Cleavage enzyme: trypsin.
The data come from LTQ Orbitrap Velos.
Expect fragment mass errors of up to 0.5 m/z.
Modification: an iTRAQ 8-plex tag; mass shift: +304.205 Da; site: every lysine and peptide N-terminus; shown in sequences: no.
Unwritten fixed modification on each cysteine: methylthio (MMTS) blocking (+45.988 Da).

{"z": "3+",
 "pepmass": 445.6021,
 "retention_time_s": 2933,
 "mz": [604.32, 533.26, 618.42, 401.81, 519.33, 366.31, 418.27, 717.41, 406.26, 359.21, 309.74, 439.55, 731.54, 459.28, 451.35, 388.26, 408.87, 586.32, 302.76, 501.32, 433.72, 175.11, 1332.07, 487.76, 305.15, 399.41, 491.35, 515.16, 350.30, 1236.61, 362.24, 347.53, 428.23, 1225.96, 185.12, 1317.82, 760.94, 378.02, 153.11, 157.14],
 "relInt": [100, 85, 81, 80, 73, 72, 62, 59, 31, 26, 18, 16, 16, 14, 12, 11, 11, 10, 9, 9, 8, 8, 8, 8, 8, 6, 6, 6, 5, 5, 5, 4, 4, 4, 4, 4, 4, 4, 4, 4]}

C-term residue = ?
Arginine, R.

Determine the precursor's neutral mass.
Applying (m/z − 1.00728) × 3 yields 1333.784 Da.

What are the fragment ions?
y6 = 604.32; y5 = 533.26; b3 = 618.42; b5^2 = 401.81; b2 = 519.33; b4^2 = 366.31; y4 = 418.27; y7 = 717.41; b1 = 406.26; y7^2 = 359.21; b3^2 = 309.74; p-H2O^3 = 439.55; b4 = 731.54; b6^2 = 459.28; y8^2 = 408.87; y6-H2O = 586.32; y6^2 = 302.76; b2-H2O = 501.32; y1 = 175.11; b7^2 = 487.76; a2 = 491.35; y7-H2O^2 = 350.30; y1-H2O = 157.14

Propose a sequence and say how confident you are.
TIVLADGSVR
Confidence: near certain, 99%

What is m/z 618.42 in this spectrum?
m/z 618.42 is due to b3, that is, the first 3 residues (TIV), charge 1+.